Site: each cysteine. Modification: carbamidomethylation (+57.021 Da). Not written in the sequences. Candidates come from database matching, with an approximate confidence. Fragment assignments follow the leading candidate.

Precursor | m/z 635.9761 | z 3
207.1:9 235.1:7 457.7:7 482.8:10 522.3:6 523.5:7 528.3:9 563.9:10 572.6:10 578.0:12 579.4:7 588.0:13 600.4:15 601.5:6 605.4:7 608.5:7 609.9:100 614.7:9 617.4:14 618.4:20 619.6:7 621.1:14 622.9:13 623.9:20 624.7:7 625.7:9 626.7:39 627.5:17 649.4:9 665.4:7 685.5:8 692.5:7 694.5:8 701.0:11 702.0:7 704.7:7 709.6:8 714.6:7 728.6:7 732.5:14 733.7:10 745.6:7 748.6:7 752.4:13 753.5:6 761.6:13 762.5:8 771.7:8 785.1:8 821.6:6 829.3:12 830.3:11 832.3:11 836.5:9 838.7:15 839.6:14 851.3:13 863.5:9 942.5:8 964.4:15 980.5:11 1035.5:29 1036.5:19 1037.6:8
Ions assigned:
665.4	y(5)
752.4	y(6) +S
851.3	y(7) +V
964.4	y(8) +I
482.8	y(8)^2
588.0	y(10)^2 +PI
836.5	y(15)^2
235.1	b(2) +FS
618.4	b(6)
732.5	b(7) +N
829.3	b(8) +P
942.5	b(9) +I
528.3	b(10)^2 +I
578.0	b(11)^2 +V
692.5	b(13)-H2O^2
207.1	a(2)
753.5	y(6)+i
Assignment: FSPNTANPIIVSCGWDK
Chance of being right: 0.99
Modified residues: only the fixed ones | Formula: C85H128N22O26S | Share of listed intensity explained: 23% | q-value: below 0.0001 | Observed mass: 1904.906 Da

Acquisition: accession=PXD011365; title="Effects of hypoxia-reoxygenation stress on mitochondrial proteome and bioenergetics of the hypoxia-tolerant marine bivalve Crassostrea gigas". Sample source (organism): Magallana gigas. Conditions of this sample: material: gill mitochondria; extract: phosphoprotein-enriched mitochondrial proteins. enzyme=trypsin. Fragment m/z values are accurate only to about 0.5.